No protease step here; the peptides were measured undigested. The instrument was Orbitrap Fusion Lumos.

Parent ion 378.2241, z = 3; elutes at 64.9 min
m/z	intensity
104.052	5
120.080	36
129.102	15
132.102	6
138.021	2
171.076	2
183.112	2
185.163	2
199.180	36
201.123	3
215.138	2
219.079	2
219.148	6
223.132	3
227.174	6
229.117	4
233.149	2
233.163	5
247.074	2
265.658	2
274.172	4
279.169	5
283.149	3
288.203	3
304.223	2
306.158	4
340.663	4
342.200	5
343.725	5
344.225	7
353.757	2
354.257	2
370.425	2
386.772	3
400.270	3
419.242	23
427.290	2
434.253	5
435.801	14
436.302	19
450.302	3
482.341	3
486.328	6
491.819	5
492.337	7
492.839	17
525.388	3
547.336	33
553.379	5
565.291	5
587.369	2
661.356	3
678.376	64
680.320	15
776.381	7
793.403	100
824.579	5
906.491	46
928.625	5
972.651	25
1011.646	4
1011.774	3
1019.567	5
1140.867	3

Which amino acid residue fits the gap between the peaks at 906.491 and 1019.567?
With a residue mass of 113.084, leucine or isoleucine (L/I) matches the gap of 113.076.

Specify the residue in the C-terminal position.
M = methionine.

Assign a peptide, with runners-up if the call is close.
LLDLIMKRM (secure)

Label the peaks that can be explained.
y2+ = 306.158, y3+ = 434.253, y4+ = 565.291, y4++ = 283.149, y5+ = 678.376, y7+ = 906.491, y8+ = 1019.567, b2+ = 227.174, b3+ = 342.200, y5-NH3+ = 661.356, a2+ = 199.180, imm. M = 104.052

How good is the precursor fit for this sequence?
Since the calculated m/z is 378.2242, the error works out to -0.3 ppm.

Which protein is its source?
Ras-related protein Rab-27A (RAB27A, P51159, Homo sapiens), residues 177 to 185; the same sequence is also encoded elsewhere (other genes: 1).

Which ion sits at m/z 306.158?
m/z 306.158 is y2+: the last 2 residues (RM), charge 1+.

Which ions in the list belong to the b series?
b2 and b3.